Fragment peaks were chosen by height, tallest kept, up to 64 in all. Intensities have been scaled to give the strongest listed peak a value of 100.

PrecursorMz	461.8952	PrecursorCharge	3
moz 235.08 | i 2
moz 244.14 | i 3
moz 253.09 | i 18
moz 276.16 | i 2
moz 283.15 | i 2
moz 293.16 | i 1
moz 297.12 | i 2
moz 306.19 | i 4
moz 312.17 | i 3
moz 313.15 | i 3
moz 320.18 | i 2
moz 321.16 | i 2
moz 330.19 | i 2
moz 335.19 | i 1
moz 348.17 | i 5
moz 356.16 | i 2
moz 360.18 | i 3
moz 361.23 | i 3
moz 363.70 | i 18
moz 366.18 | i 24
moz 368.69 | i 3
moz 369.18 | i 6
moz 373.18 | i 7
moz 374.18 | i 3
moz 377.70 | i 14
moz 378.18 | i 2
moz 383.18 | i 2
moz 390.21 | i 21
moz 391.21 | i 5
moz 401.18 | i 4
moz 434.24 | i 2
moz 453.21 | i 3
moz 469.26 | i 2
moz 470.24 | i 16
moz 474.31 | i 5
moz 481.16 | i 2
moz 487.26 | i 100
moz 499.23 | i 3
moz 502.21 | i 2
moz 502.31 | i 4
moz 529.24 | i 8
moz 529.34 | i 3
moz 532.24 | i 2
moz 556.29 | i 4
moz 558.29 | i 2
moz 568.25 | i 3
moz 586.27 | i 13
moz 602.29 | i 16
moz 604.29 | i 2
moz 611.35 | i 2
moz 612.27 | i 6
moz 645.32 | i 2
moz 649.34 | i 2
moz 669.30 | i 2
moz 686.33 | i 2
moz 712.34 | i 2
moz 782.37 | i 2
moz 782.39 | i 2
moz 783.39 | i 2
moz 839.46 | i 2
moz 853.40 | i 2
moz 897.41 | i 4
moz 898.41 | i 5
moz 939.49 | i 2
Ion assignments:
  276.16 y2 +TR
  390.21 y3 +N
  487.26 y4 +P
  244.14 y4(2+)
  602.29 y5 +D
  253.09 b2 +DH
  366.18 b3 +L
  529.24 b4 +Y
  586.27 b5 +G
  669.30 b6 +T(-h2o)
  897.41 b8 +LD
  373.18 y3-NH3
  469.26 y4-H2O
  470.24 y4-NH3
  235.08 b2-H2O
  348.17 b3-H2O
  568.25 b5-H2O
  313.15 int. PNT
  369.18 int. GT(-h2o)LD
Suggested sequence: DHLYGT(-h2o)LDPNTR (high)
Elemental formula: C60H90N18O20
Share of listed intensity explained: 64%
Bond coverage: 9 of 11
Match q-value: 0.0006
Source protein: Cytoplasmic dynein 1 heavy chain 1 (DYNC1H1, Q14204)
Location: 2262-2273
Protein's organism: Homo sapiens

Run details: Biological source: Homo sapiens. Sample details: material: cerebral cortex; clinical group: chronic traumatic encephalopathy; extract: sarkosyl-insoluble fraction. Digestion enzyme: trypsin. MS used: timsTOF Pro.